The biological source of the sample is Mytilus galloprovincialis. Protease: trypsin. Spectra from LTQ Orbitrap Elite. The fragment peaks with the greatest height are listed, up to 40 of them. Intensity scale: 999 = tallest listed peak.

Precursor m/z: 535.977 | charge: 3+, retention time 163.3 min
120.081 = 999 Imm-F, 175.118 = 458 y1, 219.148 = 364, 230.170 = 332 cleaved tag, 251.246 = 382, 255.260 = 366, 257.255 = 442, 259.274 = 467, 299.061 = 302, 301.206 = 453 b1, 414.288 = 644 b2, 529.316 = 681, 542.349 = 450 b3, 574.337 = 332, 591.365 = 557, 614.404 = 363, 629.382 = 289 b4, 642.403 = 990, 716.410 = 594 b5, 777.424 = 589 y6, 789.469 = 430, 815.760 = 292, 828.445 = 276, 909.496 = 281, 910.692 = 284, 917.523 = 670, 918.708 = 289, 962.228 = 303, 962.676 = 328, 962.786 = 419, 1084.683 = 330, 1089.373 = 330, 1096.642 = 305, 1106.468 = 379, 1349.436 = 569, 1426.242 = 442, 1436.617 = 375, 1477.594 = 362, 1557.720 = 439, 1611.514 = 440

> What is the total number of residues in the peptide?
Length: 12 residues.

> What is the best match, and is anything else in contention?
(+229.16)-ALQSSLEIFVNR
Confidence in the match: almost certain, 99%

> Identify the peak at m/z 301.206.
m/z 301.206 corresponds to b1, i.e. the first residue (A), charge 1+.

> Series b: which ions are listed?
b1, b2, b3, b4 and b5.

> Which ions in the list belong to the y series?
y1 and y6.